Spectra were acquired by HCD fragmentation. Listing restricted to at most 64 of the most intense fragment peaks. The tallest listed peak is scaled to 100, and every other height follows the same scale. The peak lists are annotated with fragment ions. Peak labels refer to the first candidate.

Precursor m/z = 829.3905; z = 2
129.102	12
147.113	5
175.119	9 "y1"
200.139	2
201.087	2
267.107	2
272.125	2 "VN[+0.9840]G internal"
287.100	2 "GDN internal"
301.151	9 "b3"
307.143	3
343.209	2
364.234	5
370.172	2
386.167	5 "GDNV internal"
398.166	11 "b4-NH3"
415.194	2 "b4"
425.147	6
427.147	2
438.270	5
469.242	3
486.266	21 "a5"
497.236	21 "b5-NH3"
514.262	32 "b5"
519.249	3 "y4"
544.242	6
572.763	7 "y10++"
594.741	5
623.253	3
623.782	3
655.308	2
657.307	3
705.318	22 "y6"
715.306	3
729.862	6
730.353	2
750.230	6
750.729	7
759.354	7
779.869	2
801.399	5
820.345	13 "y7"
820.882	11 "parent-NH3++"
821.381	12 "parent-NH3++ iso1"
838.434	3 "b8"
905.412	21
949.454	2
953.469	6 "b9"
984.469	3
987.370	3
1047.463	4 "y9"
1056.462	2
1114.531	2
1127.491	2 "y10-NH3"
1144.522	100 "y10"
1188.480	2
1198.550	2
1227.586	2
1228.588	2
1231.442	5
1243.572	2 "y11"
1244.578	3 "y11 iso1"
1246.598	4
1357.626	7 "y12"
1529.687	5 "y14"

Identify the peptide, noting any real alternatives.
KGDNVPQVN[+0.9840]GENTER [very strong, 99%]

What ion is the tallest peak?
mz=1144.522; ion=y10; description=the last 10 residues (PQVNGENTER), charge 1+

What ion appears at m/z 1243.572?
That's y11 at m/z 1243.572, in other words the last 11 residues (VPQVNGENTER), charge 1+.

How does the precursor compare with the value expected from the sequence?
-2.3 ppm, based on a calculated m/z of 829.3924.

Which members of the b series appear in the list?
b3, b4, b5, b8 and b9.